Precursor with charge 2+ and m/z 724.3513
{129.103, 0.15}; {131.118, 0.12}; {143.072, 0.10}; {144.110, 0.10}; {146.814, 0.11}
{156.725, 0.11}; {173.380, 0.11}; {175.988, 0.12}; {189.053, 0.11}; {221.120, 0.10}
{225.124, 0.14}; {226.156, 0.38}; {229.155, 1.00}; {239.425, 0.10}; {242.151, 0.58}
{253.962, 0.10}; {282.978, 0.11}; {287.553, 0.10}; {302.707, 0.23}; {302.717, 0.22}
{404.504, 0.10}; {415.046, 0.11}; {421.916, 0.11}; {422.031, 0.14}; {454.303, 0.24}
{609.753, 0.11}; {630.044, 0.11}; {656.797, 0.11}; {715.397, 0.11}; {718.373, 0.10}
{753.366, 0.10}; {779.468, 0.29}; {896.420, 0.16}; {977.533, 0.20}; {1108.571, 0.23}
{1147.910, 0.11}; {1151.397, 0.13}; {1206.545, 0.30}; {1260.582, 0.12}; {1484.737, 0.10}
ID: LQMES[Phospho]PDLPKPL, probability 0.90
Formula: C61H103N14O22PS; Theoretical neutral mass: 1446.6830 Da; Precursor mass error: +3.5 ppm; Intensity explained: 50%; Bond coverage: 4 of 11; Taxon: Homo sapiens; Peptide ends: one end was not made by the enzyme; Residues whose order the peaks leave open: L1-Q2, M3-S5, P6-L8, P9-K10, P11-L12
Marked peaks:
{129.103, 0.15} [unknown]; {131.118, 0.12} [unknown]; {143.072, 0.10} [unknown]; {144.110, 0.10} [unknown]; {146.814, 0.11} [unknown]
{156.725, 0.11} [unknown]; {173.380, 0.11} [unknown]; {175.988, 0.12} [unknown]; {189.053, 0.11} [unknown]; {221.120, 0.10} [unknown]
{225.124, 0.14} [b2-17]; {226.156, 0.38} [PK internal]; {229.155, 1.00} [y2]; {239.425, 0.10} [unknown]; {242.151, 0.58} [b2]
{253.962, 0.10} [unknown]; {282.978, 0.11} [unknown]; {287.553, 0.10} [unknown]; {302.707, 0.23} [unknown]; {302.717, 0.22} [unknown]
{404.504, 0.10} [unknown]; {415.046, 0.11} [unknown]; {421.916, 0.11} [unknown]; {422.031, 0.14} [unknown]; {454.303, 0.24} [y4]
{609.753, 0.11} [unknown]; {630.044, 0.11} [unknown]; {656.797, 0.11} [unknown]; {715.397, 0.11} [unknown]; {718.373, 0.10} [unknown]
{753.366, 0.10} [unknown]; {779.468, 0.29} [y7]; {896.420, 0.16} [b8-98]; {977.533, 0.20} [y9-98]; {1108.571, 0.23} [y10-98]
{1147.910, 0.11} [unknown]; {1151.397, 0.13} [unknown]; {1206.545, 0.30} [y10]; {1260.582, 0.12} [unknown]; {1484.737, 0.10} [unknown]

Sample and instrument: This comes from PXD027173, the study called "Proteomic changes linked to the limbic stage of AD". The sample was sourced from Homo sapiens. Sample conditions: material: brain tissue, perirhinal cortex; clinical group: Alzheimer's disease (Braak stage III-IV); extract: Fe(III)-IMAC phosphopeptide enrichment. Protein cleavage by trypsin. Tandem mass spectra were obtained on Q Exactive HF by means of HCD fragmentation.